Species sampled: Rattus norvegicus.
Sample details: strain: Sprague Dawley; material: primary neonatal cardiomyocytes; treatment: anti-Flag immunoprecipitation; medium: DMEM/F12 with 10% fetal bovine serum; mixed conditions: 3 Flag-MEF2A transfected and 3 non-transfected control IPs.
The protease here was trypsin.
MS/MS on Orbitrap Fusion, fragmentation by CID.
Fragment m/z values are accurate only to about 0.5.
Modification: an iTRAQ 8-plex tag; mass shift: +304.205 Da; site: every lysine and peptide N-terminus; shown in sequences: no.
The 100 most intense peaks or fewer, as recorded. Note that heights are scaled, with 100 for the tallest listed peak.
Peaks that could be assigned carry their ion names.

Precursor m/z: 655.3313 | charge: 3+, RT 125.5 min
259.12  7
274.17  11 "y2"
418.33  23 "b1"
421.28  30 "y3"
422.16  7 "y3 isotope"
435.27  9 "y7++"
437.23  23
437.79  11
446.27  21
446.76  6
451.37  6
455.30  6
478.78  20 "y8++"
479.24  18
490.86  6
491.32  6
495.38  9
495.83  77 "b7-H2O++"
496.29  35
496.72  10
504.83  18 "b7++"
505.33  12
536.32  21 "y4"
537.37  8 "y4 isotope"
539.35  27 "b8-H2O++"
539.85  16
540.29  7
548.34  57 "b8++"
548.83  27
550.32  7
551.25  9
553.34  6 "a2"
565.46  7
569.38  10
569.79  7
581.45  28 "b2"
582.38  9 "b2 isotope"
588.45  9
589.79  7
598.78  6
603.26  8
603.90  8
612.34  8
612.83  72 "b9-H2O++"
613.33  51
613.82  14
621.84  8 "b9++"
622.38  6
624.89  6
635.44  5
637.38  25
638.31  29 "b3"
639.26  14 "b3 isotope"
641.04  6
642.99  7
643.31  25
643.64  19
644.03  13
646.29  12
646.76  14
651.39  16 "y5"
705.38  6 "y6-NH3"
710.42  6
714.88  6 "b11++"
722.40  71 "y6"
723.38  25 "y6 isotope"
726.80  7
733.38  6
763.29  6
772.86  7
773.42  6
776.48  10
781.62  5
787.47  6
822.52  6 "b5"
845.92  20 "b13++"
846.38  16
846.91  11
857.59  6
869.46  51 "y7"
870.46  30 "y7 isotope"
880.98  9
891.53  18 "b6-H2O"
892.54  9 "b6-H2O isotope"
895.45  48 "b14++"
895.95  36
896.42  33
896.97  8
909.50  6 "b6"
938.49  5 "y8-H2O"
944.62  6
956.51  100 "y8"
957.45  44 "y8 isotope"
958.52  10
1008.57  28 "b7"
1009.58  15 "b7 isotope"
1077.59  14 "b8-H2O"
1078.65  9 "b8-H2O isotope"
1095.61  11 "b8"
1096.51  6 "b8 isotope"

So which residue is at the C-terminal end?
Arginine [R].

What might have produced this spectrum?
LYGPSSVSFADDFVR
Estimated probability: 99%